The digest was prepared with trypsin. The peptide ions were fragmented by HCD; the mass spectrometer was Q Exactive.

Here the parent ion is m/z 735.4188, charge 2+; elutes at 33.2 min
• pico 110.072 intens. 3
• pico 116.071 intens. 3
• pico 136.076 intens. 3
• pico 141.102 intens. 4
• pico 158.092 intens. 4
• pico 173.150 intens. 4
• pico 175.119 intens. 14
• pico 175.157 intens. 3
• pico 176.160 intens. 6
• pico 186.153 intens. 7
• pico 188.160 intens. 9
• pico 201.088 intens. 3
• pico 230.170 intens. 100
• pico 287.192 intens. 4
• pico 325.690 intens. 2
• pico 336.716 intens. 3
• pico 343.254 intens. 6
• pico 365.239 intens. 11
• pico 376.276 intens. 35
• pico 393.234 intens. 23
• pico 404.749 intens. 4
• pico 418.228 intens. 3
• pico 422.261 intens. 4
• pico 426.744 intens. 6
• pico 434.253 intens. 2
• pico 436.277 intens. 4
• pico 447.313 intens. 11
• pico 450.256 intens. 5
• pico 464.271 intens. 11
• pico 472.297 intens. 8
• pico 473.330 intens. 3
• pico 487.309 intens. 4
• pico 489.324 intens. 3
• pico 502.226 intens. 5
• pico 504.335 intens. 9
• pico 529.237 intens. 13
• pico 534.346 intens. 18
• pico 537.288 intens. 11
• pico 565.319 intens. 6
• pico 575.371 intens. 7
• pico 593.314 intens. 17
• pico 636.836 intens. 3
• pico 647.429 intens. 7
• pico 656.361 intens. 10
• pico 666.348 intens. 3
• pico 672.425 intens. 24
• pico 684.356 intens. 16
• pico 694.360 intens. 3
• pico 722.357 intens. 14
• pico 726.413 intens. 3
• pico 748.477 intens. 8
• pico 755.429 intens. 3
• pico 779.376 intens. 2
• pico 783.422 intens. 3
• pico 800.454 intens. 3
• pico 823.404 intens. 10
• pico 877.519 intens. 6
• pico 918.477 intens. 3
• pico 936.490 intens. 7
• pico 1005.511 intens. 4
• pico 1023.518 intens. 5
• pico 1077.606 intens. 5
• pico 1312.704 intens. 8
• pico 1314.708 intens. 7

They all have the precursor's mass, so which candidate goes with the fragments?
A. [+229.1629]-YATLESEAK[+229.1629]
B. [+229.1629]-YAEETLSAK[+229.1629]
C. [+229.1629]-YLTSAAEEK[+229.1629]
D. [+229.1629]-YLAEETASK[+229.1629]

Answer: B
The counts of b and y ions that match are 7 for A, 14 for B, 3 for C and 5 for D.

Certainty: near certain, 99%
Matched peaks: 136.076 imm. Y; 230.170 whole tag; 365.239 a1; 376.276 y1; 393.234 b1; 436.277 a2; 447.313 y2; 464.271 b2; 534.346 y3; 565.319 a3; 593.314 b3; 647.429 y4; 694.360 a4; 722.357 b4; 726.413 p-H2O++; 748.477 y5; 823.404 b5; 877.519 y6; 918.477 b6-H2O; 936.490 b6; 1005.511 b7-H2O; 1023.518 b7; 1077.606 y8